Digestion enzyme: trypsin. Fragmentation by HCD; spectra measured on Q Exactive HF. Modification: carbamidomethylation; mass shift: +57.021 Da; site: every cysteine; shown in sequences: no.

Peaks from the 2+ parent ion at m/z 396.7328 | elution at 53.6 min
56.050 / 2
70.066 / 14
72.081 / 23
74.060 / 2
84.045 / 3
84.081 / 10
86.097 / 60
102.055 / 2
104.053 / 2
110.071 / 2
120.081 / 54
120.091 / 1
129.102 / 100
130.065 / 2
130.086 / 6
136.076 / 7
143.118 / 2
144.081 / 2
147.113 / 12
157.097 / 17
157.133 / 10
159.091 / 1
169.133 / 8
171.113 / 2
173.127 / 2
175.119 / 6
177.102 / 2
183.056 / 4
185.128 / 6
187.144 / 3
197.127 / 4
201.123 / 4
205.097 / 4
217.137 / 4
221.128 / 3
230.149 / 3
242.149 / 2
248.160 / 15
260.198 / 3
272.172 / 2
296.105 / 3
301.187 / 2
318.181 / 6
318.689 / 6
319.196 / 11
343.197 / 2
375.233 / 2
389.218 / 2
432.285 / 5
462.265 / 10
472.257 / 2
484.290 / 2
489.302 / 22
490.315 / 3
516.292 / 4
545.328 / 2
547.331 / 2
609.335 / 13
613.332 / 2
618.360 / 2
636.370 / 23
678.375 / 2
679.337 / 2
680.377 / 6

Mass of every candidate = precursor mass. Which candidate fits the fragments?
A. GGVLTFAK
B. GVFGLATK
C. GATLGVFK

Candidate B: GVFGLATK. Count the b and y ions that match: 1 for A, 8 for B and 2 for C.

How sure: 95%
Lower-ranked matches: GVFGIATK (confidence 5%)
Peak assignments (top candidate):
72.08,imm(V)
74.06,imm(T)
84.08,imm(K-NH3)
86.10,imm(L/I)
120.08,imm(F)
129.10,a2
130.09,y1-NH3
143.12,internal-GL-CO
147.11,y1
157.10,b2
157.13,internal-LA-CO
171.11,internal-GL
177.10,internal-FG-CO
185.13,internal-LA
205.10,internal-FG
230.15,y2-H2O
242.15,internal-GLA
248.16,y2
301.19,y3-H2O
318.18,internal-FGL
318.69,y6++
319.20,y3
343.20,internal-GLAT
389.22,internal-FGLA
432.29,y4
489.30,y5
618.36,y6-H2O
636.37,y6